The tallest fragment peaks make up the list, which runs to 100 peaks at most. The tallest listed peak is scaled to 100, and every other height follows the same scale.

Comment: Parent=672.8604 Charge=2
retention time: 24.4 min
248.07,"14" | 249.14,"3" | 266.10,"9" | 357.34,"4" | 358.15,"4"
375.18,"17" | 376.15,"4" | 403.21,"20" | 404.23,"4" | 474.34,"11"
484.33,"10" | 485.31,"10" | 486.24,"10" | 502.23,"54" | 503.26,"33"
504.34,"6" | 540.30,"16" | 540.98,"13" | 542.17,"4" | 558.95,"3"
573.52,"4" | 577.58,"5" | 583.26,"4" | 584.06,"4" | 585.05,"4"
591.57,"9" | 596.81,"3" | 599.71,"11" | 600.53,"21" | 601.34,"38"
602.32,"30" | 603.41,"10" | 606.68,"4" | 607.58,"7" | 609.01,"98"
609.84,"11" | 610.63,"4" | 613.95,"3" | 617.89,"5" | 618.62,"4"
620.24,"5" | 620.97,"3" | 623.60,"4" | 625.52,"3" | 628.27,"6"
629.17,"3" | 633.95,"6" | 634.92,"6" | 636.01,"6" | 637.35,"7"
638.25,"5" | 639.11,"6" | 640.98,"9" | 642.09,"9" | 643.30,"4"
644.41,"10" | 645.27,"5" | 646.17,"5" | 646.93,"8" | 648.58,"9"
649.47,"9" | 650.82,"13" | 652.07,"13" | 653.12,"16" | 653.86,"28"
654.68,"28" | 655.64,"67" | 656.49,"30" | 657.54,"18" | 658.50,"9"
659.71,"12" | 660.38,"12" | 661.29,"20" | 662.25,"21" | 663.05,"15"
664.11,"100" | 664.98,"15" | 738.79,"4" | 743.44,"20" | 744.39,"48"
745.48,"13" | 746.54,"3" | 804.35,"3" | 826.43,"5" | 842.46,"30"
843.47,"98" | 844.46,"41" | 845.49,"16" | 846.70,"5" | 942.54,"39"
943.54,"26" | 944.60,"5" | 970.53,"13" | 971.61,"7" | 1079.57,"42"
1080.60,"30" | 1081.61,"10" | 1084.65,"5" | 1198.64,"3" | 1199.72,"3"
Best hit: AGHHVVAAVQNNK 99%
Modifications: none; Molecular formula: C57H93N21O17; Intensity explained: 60%; Bond coverage: 11 of 12
Matched peaks:
664.11  parent-H2O++
609.01  y(11)++
843.47  y(8)
502.23  b(5)
744.39  y(7)
1079.57  y(10)
844.46  y(8) isotope
942.54  y(9)
601.34  b(6)
503.26  y(4)
1080.60  y(10) isotope
602.32  y(5)
842.46  b(9)
943.54  y(9) isotope
743.44  b(8)
403.21  b(4)
375.18  y(3)
540.30  y(10)++
248.07  b(3)-H2O
745.48  y(7) isotope
970.53  b(10)
474.34  a(5)
644.41  a(7)
603.41  y(5) isotope
484.33  b(5)-H2O
486.24  y(4)-NH3
266.10  b(3)
971.61  b(10) isotope
637.35  y(12)++
504.34  y(4) isotope
1084.65  b(11)
826.43  y(8)-NH3
358.15  y(3)-NH3
376.15  y(3) isotope
583.26  b(6)-H2O
404.23  b(4) isotope
1199.72  y(11)-NH3
1198.64  b(12)

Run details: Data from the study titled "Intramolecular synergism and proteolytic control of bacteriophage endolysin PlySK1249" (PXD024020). Species in the dataset: Streptococcus agalactiae FSL S3-026 and Streptococcus dysgalactiae subsp. equisimilis SK1249. Digestion was done with trypsin. The fragment scans are low resolution (about ±0.5 m/z).